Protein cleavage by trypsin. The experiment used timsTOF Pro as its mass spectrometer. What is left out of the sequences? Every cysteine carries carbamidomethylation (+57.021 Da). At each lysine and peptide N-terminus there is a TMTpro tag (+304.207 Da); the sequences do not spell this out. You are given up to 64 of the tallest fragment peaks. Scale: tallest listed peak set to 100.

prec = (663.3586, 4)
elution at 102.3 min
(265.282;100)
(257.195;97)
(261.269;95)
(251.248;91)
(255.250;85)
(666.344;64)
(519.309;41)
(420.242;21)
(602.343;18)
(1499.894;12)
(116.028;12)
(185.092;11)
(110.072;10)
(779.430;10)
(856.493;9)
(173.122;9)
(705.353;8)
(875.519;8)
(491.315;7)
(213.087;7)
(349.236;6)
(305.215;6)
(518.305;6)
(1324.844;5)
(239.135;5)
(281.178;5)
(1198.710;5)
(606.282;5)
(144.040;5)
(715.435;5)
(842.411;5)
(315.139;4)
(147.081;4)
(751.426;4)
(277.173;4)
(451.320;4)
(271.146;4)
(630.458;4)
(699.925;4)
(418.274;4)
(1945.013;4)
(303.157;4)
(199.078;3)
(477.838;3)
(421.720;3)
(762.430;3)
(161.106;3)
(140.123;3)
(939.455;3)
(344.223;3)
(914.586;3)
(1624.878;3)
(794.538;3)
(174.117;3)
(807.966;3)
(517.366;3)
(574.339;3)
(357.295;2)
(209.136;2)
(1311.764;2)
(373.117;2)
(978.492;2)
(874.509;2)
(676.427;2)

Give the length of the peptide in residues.
Residues: 15.

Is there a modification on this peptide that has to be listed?
Yes. What should be reported: oxidation on M3.

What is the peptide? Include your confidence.
* DVM[+15.9949]ICPDTSLEDAKK: 0.99

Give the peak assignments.
305.215: whole tag, 373.117: int CPD, 420.242: b1, 451.320: y1, 477.838: y3(2+), 491.315: a2, 519.309: b2, 602.343: b3-64, 666.344: b3, 699.925: y7(2+), 715.435: b4-64, 779.430: b4, 807.966: y9(2+), 856.493: y10(2+), 939.455: b5, 1499.894: y8

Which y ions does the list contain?
y1, y3, y7, y8, y9 and y10.

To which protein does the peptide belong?
protein deglycase (Park7, G3IEU2), residues 49 to 63.